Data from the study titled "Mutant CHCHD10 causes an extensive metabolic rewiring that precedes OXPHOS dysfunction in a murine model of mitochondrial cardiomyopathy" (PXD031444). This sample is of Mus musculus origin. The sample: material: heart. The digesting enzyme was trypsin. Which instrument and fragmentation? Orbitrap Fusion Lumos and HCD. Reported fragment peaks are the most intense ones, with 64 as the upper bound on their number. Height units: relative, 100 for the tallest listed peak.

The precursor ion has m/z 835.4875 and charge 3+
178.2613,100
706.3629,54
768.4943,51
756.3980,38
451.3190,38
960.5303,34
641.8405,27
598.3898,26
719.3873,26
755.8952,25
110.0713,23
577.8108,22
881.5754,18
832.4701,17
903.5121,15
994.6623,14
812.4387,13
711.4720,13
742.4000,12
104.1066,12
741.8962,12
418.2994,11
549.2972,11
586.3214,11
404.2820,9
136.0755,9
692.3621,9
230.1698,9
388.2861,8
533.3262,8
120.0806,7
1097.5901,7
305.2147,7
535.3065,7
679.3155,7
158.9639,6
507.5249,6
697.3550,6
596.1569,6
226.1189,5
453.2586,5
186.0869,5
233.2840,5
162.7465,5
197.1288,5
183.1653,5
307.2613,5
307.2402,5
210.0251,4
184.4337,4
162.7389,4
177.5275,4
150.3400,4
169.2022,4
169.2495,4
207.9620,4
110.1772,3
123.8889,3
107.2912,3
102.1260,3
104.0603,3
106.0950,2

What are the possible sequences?
  [TMTpro]-VEADLAGHGQEVLIGLFK[TMTpro] (secure, 99%)

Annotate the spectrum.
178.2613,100 [unknown]
706.3629,54 [b_11 2+]
768.4943,51 [y_4]
756.3980,38 [b_12 2+ iso1]
451.3190,38 [y_1]
960.5303,34 [b_7]
641.8405,27 [b_10 2+]
598.3898,26 [y_2]
719.3873,26 [b_4]
755.8952,25 [b_12 2+]
110.0713,23 [imm(H)]
577.8108,22 [b_9 2+]
881.5754,18 [y_5]
832.4701,17 [b_5]
903.5121,15 [b_6]
994.6623,14 [y_6]
812.4387,13 [b_13 2+]
711.4720,13 [y_3]
742.4000,12 [unknown]
104.1066,12 [unknown]
741.8962,12 [unknown]
418.2994,11 [unknown]
549.2972,11 [b_8 2+]
586.3214,11 [unknown]
404.2820,9 [b_1]
136.0755,9 [unknown]
692.3621,9 [unknown]
230.1698,9 [unknown]
388.2861,8 [unknown]
533.3262,8 [b_2]
120.0806,7 [imm(F)]
1097.5901,7 [b_8]
305.2147,7 [intact tag]
535.3065,7 [unknown]
679.3155,7 [unknown]
158.9639,6 [unknown]
507.5249,6 [unknown]
697.3550,6 [b_11-H2O 2+]
596.1569,6 [unknown]
226.1189,5 [unknown]
453.2586,5 [unknown]
186.0869,5 [int. GQ]
233.2840,5 [unknown]
162.7465,5 [unknown]
197.1288,5 [unknown]
183.1653,5 [unknown]
307.2613,5 [unknown]
307.2402,5 [unknown]
210.0251,4 [unknown]
184.4337,4 [unknown]
162.7389,4 [unknown]
177.5275,4 [unknown]
150.3400,4 [unknown]
169.2022,4 [unknown]
169.2495,4 [unknown]
207.9620,4 [unknown]
110.1772,3 [unknown]
123.8889,3 [unknown]
107.2912,3 [unknown]
102.1260,3 [unknown]
104.0603,3 [unknown]
106.0950,2 [unknown]

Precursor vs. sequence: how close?
theoretical_mz=835.4838; error=+4.4 ppm.

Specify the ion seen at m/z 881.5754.
mz=881.5754; ion=y_5; description=the last 5 residues (IGLFK), charge 1+